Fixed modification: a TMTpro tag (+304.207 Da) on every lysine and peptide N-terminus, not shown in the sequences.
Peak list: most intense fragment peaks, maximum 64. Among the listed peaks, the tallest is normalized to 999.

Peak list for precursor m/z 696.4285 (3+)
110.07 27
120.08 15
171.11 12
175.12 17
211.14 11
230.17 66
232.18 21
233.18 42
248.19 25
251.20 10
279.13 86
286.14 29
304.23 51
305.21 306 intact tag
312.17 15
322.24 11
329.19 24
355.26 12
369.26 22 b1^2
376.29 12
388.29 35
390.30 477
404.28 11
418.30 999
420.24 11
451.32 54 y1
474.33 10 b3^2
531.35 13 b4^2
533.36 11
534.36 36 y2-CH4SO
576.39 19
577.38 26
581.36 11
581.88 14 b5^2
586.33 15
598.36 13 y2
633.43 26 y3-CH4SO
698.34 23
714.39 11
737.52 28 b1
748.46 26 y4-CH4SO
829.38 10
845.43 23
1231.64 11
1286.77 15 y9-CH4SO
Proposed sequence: KPLNTLDVM[+15.9949]K [highly likely, 90%]
PTMs: oxidation on M9; Chemical formula: C75[13C]21H166N16[15N]6O25S; Monoisotopic mass: 2086.2642 Da; Precursor mass error: -0.2 ppm; Matched intensity: 21%; Backbone bonds with an ion: 6 of 9; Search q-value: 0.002; Measured neutral mass: 2086.264 Da; Stretches of unproven order: P2-L3, L6-V8

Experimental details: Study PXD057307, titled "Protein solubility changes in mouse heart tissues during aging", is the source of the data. Sample from Mus musculus. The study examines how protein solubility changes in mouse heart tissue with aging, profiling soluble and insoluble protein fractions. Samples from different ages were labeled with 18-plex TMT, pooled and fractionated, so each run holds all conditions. The sample: material: heart tissue; fraction: 31. Proteins were digested with trypsin. Instrument: Q Exactive HF, HCD.